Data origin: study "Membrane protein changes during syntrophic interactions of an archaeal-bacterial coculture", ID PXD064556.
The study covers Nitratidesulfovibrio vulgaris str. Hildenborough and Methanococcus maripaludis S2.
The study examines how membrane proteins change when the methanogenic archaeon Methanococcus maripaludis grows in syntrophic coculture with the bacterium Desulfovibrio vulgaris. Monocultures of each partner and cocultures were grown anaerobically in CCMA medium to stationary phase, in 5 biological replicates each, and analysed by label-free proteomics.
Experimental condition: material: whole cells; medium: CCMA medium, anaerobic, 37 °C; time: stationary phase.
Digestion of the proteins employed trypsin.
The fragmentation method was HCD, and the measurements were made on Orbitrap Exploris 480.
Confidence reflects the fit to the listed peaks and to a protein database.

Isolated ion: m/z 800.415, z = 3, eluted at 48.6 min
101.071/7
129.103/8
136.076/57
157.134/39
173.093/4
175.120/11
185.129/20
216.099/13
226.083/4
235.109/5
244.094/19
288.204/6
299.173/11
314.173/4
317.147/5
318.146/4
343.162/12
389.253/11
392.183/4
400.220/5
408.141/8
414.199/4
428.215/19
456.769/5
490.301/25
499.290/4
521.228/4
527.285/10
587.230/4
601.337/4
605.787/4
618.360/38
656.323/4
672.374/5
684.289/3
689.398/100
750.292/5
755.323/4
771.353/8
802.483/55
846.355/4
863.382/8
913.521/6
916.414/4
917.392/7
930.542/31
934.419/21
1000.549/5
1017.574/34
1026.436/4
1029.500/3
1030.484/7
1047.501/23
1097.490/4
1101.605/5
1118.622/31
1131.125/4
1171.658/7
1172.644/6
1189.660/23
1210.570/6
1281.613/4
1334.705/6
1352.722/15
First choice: AINEVEDYLYATSQLAQTTLR
Confidence in the match: almost certain
Modified residues: none | Chemical formula: C105H167N27O37 | Bonds covered: 19 of 20 | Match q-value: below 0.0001
Interpreted peaks:
101.071/7 (imm. Q)
129.103/8 (?)
136.076/57 (imm. Y)
157.134/39 (a2)
173.093/4 (int AT)
175.120/11 (y1)
185.129/20 (b2)
216.099/13 (int SQ)
226.083/4 (int NE-H2O)
235.109/5 (int YA)
244.094/19 (int NE)
288.204/6 (y2)
299.173/11 (b3)
314.173/4 (?)
317.147/5 (int TSQ)
318.146/4 (?)
343.162/12 (int NEV)
389.253/11 (y3)
392.183/4 (int DYL)
400.220/5 (a4)
408.141/8 (int EDY)
414.199/4 (?)
428.215/19 (b4)
456.769/5 (y8-H2O++)
490.301/25 (y4)
499.290/4 (a5)
521.228/4 (int EDYL)
527.285/10 (b5)
587.230/4 (?)
601.337/4 (y5-NH3)
605.787/4 (?)
618.360/38 (y5)
656.323/4 (b6)
672.374/5 (y6-NH3)
684.289/3 (?)
689.398/100 (y6)
750.292/5 (?)
755.323/4 (?)
771.353/8 (b7)
802.483/55 (y7)
846.355/4 (?)
863.382/8 (?)
913.521/6 (y8-NH3)
916.414/4 (b8-H2O)
917.392/7 (b8-NH3)
930.542/31 (y8)
934.419/21 (b8)
1000.549/5 (y9-NH3)
1017.574/34 (y9)
1026.436/4 (?)
1029.500/3 (b9-H2O)
1030.484/7 (b9-NH3)
1047.501/23 (b9)
1097.490/4 (?)
1101.605/5 (y10-NH3)
1118.622/31 (y10)
1131.125/4 (?)
1171.658/7 (y11-H2O)
1172.644/6 (?)
1189.660/23 (y11)
1210.570/6 (b10)
1281.613/4 (b11)
1334.705/6 (y12-H2O)
1352.722/15 (y12)